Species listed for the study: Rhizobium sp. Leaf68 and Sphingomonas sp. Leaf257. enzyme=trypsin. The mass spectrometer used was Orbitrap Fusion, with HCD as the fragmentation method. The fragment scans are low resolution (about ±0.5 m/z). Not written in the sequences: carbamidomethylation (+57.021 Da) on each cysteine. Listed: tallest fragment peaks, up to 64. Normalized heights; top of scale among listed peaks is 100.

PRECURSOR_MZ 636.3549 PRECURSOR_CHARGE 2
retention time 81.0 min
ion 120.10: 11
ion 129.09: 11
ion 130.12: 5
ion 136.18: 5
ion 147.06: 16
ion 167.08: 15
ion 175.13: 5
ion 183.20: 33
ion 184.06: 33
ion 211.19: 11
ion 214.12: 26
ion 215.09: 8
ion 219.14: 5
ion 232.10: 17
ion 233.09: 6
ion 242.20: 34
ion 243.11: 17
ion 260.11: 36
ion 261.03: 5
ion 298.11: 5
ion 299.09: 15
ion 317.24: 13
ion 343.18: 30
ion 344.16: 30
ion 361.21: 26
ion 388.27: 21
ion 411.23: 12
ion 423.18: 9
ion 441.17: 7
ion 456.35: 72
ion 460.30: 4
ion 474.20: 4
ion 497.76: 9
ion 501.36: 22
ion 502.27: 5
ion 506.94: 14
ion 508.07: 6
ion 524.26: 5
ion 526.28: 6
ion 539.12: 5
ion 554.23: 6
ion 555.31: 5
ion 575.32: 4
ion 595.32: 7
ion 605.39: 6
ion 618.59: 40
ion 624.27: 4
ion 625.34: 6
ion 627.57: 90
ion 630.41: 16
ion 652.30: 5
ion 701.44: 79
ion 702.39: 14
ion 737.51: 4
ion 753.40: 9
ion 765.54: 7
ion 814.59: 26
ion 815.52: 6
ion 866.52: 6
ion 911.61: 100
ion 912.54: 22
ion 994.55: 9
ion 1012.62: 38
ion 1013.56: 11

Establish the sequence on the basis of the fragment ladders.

For the precursor at m/z 636.3549 in charge state 2+, the neutral mass is 1270.695 Da.

Reading from the C-terminal end, the y series starts at water plus a proton (19.018):
y1 147.06: +128.04 = K/Q
y3 317.24: +170.18 = a gap, perhaps A + V, or G + L/I
y4 388.27: +71.03 = A
y5 501.36: +113.09 = L/I
y6 630.41: +129.05 = E
y7 701.44: +71.03 = A
y8 814.59: +113.15 = L/I
y9 911.61: +97.02 = P
y10 1012.62: +101.01 = T
Difference between MH+ and the last y ion: 259.08 = a gap, perhaps C(+57.02) + V, or K/Q + M

b ions read from the N-terminal end; the starting point is a proton (1.007):
b2 260.11: +259.10 = a gap, perhaps C(+57.02) + V, or K/Q + M
b3 361.21: +101.10 = T

What the steps support is {259.10}TPLAELA{170.18}(K/Q); they leave the rest open. L = Leu or Ile.

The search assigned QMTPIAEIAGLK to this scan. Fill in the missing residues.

QM weighs 259.099, for the gap of 259.10.
GL weighs 170.106, for the gap of 170.18.
Whole peptide: calculated 1270.696 Da, measured 1270.695.

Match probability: 0.99
Ion assignments:
y1-H2O: 129.09
y1: 147.06
a2: 232.10
y2-H2O or b2-H2O: 242.20
b2: 260.11
y3: 317.24
b3-H2O: 343.18
b3: 361.21
y4: 388.27
b4-NH3: 441.17
y9²⁺: 456.35
y5: 501.36
y5 iso1: 502.27
y10²⁺: 506.94
b5-NH3: 554.23
b6-H2O: 624.27
b6-NH3: 625.34
parent-H2O²⁺: 627.57
y6: 630.41
y7: 701.44
y7 iso1: 702.39
b7-H2O: 753.40
y8: 814.59
y8 iso1: 815.52
b8-H2O: 866.52
y9: 911.61
y9 iso1: 912.54
b10-H2O: 994.55
y10: 1012.62
y10 iso1: 1013.56